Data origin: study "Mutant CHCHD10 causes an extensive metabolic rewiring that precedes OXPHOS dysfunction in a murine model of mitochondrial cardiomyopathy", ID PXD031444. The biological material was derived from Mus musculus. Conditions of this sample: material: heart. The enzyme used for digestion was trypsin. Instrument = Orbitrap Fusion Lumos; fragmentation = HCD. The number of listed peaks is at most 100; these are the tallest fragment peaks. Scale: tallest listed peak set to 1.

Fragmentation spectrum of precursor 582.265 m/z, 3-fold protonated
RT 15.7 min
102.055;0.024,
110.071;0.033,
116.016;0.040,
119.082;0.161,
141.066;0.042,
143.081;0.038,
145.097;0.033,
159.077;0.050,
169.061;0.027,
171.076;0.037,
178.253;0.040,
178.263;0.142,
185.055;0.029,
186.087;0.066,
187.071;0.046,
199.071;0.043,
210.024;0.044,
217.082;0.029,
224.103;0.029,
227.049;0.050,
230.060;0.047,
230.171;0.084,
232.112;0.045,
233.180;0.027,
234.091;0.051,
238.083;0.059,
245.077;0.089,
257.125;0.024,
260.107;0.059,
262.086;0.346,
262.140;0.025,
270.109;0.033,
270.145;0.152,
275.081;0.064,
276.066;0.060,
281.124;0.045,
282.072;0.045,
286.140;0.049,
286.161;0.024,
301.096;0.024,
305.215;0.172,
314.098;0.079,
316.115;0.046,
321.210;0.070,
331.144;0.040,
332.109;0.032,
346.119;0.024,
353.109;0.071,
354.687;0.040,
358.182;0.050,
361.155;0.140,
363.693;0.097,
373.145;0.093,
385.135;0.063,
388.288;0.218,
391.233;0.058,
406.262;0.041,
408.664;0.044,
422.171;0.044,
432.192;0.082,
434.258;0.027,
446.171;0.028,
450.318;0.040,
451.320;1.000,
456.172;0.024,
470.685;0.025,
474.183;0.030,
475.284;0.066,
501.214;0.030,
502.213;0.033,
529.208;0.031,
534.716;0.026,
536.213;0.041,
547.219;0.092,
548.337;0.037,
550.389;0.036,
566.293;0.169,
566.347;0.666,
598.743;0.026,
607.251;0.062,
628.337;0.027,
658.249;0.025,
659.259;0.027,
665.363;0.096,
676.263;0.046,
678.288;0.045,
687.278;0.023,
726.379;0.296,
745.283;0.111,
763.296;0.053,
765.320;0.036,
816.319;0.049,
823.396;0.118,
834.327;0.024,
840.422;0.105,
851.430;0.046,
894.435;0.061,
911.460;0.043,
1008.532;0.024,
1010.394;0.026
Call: TC(cam)VADESAANC(cam)DK(tmtpro)
P(correct): 0.99
Lower-ranked matches: none
Theoretical neutral mass: 1743.7728 Da
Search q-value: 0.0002
Source protein: Albumin (Alb, P07724)
Protein positions: 76-88
Species: Mus musculus
Residues whose order the peaks leave open: T1-C2
Fragment matches: y(1) +K(tmtpro) at 451.320; y(2) +D at 566.347; y(3) +C(cam) at 726.379; y(3)^2 at 363.693; y(4) +N at 840.422; y(5) +A at 911.460; b(2) +TC(cam) at 262.086; b(3) +V at 361.155; b(4) +A at 432.192; b(5) +D at 547.219; b(6) +E at 676.263; b(7) +S at 763.296; b(8) +A at 834.327; y(2)-H2O at 548.337; y(3)-H2O^2 at 354.687; y(4)-NH3 at 823.396; y(5)-NH3 at 894.435; b(5)-H2O at 529.208; b(6)-H2O at 658.249; b(7)-H2O at 745.283; b(8)-H2O at 816.319; a(2) at 234.091; internal-SA-H2O at 141.066; internal-AA at 143.081; internal-SA at 159.077; internal-AN at 186.087; internal-AD at 187.071; internal-ES-H2O at 199.071; internal-ES at 217.082; internal-C(cam)V-CO at 232.112; internal-DE at 245.077; internal-AAN at 257.125; internal-C(cam)V at 260.107; internal-NC(cam) at 275.081; internal-C(cam)D at 276.066; internal-VAD at 286.140; internal-DES-H2O at 314.098; internal-ADE at 316.115; internal-C(cam)VA at 331.144; internal-DES at 332.109; internal-ANC(cam) at 346.119; internal-C(cam)VAD at 446.171; E immonium at 102.055; cleaved tag at 305.215